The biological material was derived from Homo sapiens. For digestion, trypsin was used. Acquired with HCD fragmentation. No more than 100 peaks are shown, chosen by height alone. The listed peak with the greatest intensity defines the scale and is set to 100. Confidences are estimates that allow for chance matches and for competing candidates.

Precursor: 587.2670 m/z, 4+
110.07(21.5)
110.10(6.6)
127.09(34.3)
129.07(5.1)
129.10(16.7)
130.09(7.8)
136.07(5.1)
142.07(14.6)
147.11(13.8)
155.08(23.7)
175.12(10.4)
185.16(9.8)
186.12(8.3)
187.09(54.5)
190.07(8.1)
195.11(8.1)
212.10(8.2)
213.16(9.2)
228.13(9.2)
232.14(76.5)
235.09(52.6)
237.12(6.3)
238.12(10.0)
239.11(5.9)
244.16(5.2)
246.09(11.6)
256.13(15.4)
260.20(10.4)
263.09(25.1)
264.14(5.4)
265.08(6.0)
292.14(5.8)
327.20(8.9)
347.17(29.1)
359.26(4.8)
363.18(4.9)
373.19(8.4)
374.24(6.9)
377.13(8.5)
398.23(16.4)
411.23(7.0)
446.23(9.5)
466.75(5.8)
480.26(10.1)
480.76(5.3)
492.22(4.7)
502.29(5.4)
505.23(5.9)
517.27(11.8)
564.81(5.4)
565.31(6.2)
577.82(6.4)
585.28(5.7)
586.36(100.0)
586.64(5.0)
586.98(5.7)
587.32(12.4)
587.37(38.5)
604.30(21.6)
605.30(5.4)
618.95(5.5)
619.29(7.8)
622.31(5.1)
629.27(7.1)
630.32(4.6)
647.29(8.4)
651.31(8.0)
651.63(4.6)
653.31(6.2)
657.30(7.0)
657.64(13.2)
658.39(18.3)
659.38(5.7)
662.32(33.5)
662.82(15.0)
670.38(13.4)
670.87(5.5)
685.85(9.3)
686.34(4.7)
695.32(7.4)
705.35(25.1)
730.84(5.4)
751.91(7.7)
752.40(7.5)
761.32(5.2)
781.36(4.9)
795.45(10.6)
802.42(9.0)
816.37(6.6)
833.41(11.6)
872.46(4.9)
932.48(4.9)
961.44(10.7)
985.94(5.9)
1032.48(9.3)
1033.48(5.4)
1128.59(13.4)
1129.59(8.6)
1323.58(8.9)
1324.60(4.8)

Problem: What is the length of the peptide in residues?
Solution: Length: 22 residues.

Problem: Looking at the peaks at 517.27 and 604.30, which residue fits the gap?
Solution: The observed gap, 87.03, agrees with the residue mass of serine (S), 87.03.

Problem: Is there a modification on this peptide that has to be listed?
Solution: Yes. Present: deamidation on N20.

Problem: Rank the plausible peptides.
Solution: MMNPSSHTHPGHAQQTSAVN[Deamidated]GR [99%]

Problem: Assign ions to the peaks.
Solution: 232.14 y2 | 235.09 a2 | 662.32 y13 2+ | 347.17 y3 | 705.35 y7 | 263.09 b2 | 604.30 y6 | 110.07 imm. H | 662.82 y13 2+ isotope | 517.27 y5 | 833.41 y8 | 175.12 y1 | 446.23 y4 | 377.13 b3 | 647.29 PSSHTH internal | 619.29 PGHAQQ internal | 292.14 HPG internal | 585.28 y11 2+ | 363.18 PGHA internal